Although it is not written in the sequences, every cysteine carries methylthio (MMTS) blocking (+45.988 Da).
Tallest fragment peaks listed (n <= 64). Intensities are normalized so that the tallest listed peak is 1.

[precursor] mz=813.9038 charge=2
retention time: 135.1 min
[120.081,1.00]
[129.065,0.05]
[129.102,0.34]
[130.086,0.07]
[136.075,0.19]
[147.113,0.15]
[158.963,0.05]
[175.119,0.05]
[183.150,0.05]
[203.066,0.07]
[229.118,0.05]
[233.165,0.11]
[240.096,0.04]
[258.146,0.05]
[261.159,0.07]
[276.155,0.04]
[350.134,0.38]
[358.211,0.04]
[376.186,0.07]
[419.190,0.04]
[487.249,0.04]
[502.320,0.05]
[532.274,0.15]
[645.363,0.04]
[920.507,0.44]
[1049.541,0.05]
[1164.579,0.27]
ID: SDFLDEPSAYLIEK
Match probability: 90%
Chemical formula: C74H111N15O26 | Monoisotopic mass: 1625.7825 Da | Precursor error: +6.5 ppm | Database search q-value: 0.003 | Source protein: Pheromone-regulated membrane protein 9 (PRM9, P39551) | Position in protein: 74-87 | Taxon: Saccharomyces cerevisiae | Observed mass: 1625.793 Da | Residues the ladder does not order: S1-D2, P7-Y10
Fragment assignments:
147.113	y1
276.155	y2
502.320	y4
920.507	y8
1049.541	y9
1164.579	y10
203.066	b2
350.134	b3
129.102	y1-18
130.086	y1-17
258.146	y2-18
229.118	int. LD
233.165	int. FL-28
261.159	int. FL
376.186	int. DFL
419.190	int. PSAY
532.274	int. PSAYL
645.363	int. PSAYLI
120.081	immonium F
136.075	immonium Y

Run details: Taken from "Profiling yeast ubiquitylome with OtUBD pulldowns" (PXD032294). The sample was obtained from Saccharomyces cerevisiae. Conditions of this sample: material: whole cell lysate, affinity pulldown eluate; medium: YPD; time: mid-exponential phase. Proteolysis was carried out with trypsin. Mass spectrometer used: Q Exactive.